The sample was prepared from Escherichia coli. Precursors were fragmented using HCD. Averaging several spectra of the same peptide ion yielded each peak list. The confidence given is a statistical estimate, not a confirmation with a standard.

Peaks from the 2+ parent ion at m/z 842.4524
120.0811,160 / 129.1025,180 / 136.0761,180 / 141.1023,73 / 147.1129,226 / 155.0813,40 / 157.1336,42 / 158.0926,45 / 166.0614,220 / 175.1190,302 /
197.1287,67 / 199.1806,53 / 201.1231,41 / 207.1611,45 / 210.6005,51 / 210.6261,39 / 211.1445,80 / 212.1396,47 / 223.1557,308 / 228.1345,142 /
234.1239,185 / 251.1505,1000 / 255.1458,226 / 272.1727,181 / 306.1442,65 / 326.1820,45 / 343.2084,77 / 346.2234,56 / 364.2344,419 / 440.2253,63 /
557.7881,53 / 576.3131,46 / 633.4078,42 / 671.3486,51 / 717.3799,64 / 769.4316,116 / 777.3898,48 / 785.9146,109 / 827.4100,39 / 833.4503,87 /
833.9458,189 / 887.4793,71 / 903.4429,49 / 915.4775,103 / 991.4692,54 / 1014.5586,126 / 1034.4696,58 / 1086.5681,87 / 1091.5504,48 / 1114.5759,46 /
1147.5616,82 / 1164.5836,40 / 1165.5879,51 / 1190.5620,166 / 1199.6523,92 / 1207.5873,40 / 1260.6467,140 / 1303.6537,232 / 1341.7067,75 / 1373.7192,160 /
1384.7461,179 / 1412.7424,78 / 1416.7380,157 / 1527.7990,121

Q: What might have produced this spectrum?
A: LHILGVMEQAINAPR and a sodium ion in place of a proton (+21.982 Da), position not fixed by the fragments
Certainty: 99%
Alternatives: none

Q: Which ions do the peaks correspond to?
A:
| m/z | ion |
|---|---|
| 251.1505 | b2 |
| 364.2344 | b3 |
| 223.1557 | a2 |
| 175.1190 | y1 |
| 1303.6537 | y12-NH3 |
| 255.1458 | y2-NH3 |
| 833.9458 | precursor-NH3(2+) |
| 272.1727 | y2 |
| 1384.7461 | a13 |
| 1190.5620 | y11-NH3 |
| 1416.7380 | y13-NH3 |
| 228.1345 | internal-IN |
| 769.4316 | y7 |
| 785.9146 | y14(2+) |
| 915.4775 | b8 |
| 1086.5681 | a10 |
| 833.4503 | precursor-H2O(2+) |
| 1412.7424 | b13 |
| 343.2084 | y3 |
| 1341.7067 | b12 |
| 887.4793 | a8 |
| 717.3799 | y13(2+) |
| 440.2253 | y4-NH3 |
| 1034.4696 | y9-NH3 |
| 346.2234 | b3-H2O |
| 557.7881 | b10(2+) |
| 671.3486 | b12(2+) |
| 777.3898 | y14-NH3(2+) |
| 1114.5759 | b10 |
| 158.0926 | y1-NH3 |
| 326.1820 | y3-NH3 |
| 633.4078 | b6 |
| 1207.5873 | y11 |

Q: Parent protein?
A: Polyribonucleotide nucleotidyltransferase (pnp, P05055), residues 531 to 545.

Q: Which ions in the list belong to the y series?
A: y1, y2, y3, y7, y11, y13 and y14.

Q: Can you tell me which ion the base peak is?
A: The peak at m/z 251.1505 is assigned to b2, which represents the first 2 residues (LH), charge 1+.